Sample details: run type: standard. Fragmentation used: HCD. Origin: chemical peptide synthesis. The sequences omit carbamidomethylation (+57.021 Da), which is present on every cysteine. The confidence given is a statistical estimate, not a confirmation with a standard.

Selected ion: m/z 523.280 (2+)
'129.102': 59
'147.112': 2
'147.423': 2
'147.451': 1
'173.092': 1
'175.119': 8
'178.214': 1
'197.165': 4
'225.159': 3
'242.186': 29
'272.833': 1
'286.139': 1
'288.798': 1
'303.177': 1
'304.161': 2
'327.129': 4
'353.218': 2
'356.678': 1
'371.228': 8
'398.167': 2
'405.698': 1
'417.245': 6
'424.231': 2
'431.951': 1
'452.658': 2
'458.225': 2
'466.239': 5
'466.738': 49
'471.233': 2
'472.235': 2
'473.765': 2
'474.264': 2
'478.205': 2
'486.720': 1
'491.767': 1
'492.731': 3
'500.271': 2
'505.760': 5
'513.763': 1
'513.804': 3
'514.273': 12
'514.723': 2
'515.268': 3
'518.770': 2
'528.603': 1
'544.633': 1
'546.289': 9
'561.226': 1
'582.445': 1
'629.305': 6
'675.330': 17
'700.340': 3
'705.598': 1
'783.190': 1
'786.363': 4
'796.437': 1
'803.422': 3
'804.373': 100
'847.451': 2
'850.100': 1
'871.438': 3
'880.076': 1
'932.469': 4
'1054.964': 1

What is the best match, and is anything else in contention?
LKEEELER (99%)

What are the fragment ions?
804.373: y6, 466.738: y7(2+), 242.186: b2, 675.330: y5, 514.273: parent-H2O(2+), 546.289: y4, 175.119: y1, 371.228: b3, 417.245: y3, 786.363: y6-H2O, 932.469: y7, 871.438: b7, 225.159: b2-NH3, 304.161: y2, 500.271: b4, 458.225: y7-NH3(2+), 353.218: b3-H2O